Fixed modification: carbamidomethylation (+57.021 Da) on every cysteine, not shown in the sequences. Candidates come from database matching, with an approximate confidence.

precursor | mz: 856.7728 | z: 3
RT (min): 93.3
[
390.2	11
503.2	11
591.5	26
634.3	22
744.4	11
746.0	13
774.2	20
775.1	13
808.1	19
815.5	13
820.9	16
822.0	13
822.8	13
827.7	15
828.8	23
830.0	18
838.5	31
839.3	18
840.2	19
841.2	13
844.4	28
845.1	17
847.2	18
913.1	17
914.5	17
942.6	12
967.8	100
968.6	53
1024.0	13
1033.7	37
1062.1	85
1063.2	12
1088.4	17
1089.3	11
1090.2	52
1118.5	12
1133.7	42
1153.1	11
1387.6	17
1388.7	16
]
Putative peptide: GYANQANNMYLFPGIGLGALLSGAR
Reliability: tentative
Marked peaks:
  967.8 b19-H2O 2+
  1090.2 b21 2+
  1133.7 b22 2+
  1033.7 b20 2+
  591.5 y13 2+
  913.1 b17 2+
  1387.6 b12
  914.5 y10
  1388.7 b12 isotope
  827.7 b15 2+
  815.5 b8-H2O
  503.2 y5
  744.4 y8
  1153.1 b23-H2O 2+
  390.2 y4

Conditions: Proteolysis: trypsin. Tandem mass spectra were obtained by CID. Low-resolution MS/MS; allow 0.5 m/z on fragment masses.